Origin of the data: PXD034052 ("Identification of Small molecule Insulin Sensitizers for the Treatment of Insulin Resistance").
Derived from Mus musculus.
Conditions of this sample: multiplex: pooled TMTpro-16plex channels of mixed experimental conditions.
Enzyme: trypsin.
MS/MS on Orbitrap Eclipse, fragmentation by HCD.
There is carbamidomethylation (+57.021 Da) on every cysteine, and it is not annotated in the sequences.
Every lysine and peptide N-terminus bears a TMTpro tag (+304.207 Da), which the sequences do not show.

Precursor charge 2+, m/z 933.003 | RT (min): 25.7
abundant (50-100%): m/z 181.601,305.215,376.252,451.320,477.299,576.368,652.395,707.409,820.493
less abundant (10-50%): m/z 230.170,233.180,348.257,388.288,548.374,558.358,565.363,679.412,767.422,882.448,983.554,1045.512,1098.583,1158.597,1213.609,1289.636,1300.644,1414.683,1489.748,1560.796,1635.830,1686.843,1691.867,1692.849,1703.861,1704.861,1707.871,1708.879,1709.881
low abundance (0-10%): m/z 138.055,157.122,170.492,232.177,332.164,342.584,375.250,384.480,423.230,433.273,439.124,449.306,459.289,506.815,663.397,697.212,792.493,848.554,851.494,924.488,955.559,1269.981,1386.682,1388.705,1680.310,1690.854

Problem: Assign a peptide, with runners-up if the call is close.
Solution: ATVMLYDDSNK (confidence 0.99)

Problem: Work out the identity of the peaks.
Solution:
ion	m/z
cleaved tag	305.215
int(TVM)	332.164
a(1)	348.257
b(1)	376.252
a(2)	449.306
y(1)	451.320
b(2)-H2O	459.289
b(2)	477.299
a(3)	548.374
b(3)-H2O	558.358
y(2)	565.363
b(3)	576.368
y(3)	652.395
a(4)	679.412
b(4)	707.409
y(4)	767.422
a(5)	792.493
b(5)	820.493
y(5)	882.448
p-NH3(2+)	924.488
a(6)	955.559
b(6)	983.554
y(6)	1045.512
b(7)	1098.583
y(7)	1158.597
b(8)	1213.609
y(8)	1289.636
b(9)	1300.644
a(10)	1386.682
y(9)	1388.705
b(10)	1414.683
y(10)	1489.748

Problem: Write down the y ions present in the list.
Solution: y1, y2, y3, y4, y5, y6, y7, y8, y9 and y10.

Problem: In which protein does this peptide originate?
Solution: Vasodilator-stimulated phosphoprotein (Vasp, P70460), residues 11 to 21.